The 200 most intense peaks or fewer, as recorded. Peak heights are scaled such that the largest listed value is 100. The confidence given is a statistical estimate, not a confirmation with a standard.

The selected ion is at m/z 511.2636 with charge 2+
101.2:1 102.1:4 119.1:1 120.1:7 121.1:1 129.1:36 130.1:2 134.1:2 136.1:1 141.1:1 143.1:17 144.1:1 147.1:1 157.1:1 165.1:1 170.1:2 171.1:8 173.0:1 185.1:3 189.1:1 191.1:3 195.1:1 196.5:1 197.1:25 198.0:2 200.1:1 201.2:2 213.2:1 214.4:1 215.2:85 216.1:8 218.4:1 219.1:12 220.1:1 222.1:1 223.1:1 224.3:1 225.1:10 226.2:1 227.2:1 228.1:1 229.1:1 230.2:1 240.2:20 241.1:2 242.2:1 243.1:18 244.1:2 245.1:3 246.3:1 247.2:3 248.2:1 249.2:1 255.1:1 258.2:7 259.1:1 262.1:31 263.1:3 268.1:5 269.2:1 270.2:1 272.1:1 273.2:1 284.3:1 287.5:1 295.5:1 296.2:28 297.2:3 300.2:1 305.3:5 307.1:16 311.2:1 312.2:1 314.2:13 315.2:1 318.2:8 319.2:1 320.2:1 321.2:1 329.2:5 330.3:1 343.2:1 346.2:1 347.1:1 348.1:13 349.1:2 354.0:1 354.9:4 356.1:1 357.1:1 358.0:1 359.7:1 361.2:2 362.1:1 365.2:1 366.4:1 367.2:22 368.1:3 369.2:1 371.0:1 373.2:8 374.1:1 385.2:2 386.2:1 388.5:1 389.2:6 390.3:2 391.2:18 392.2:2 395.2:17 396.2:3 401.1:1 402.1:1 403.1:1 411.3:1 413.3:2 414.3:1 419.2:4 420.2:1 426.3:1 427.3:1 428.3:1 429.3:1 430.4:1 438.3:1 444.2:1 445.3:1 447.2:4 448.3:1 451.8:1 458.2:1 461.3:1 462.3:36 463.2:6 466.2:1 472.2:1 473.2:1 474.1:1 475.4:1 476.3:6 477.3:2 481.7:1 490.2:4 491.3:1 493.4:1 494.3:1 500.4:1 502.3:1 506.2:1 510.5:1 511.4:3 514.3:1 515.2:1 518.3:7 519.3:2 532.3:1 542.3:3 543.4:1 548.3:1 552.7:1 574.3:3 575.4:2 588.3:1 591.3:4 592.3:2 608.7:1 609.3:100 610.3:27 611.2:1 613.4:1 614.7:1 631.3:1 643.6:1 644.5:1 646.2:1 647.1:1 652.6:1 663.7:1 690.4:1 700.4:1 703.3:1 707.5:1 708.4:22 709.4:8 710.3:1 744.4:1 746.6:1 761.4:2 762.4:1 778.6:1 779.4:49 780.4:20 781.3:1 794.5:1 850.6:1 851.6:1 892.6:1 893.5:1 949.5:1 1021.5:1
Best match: EIAVFAEKD (99%)
Modifications: none | Elemental formula: C46H72N10O16 | Monoisotopic mass: 1020.5128 Da | Error: -0.1 ppm | Bond coverage: 7 of 8 | From protein: Glyceraldehyde-3-phosphate dehydrogenase (Ccel_2275, B8I4V8) | Position in protein: 72-80 | Precursor neutral mass: 1020.513 Da | Specificity: one end was not made by the enzyme
Annotated peaks:
102.1 → a1
120.1 → imm(F)
134.1 → y1
215.2 → a2
225.1 → b2-H2O
243.1 → b2
245.1 → y2-NH3
262.1 → y2
296.2 → b3-H2O
305.3 → y5 2+
314.2 → b3
354.9 → y6 2+
373.2 → y3-H2O
374.1 → y3-H2O iso1
391.2 → y3
392.2 → y3 iso1
395.2 → b4-H2O
396.2 → b4-H2O iso1
462.3 → y4
463.2 → y4 iso1
542.3 → b5-H2O
543.4 → b5-H2O iso1
591.3 → y5-H2O
592.3 → y5-H2O iso1
609.3 → y5
610.3 → y5 iso1
708.4 → y6
709.4 → y6 iso1
761.4 → y7-H2O
762.4 → y7-H2O iso1
779.4 → y7
780.4 → y7 iso1

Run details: Sample details: organism: Ruminiclostridium cellulolyticum + Desulfovibrio vulgaris + Methanospirillum hungatei + Methanosaeta concilii; strain: H10 + Hildenborough + JF-1 + GP6; material: cells (quad-culture cell pellet); medium: modified VM medium with 10 g/L cellulose. Cleavage enzyme: trypsin. Spectra were recorded on LTQ Orbitrap Elite using HCD fragmentation. Fragment m/z values are accurate only to about 0.5.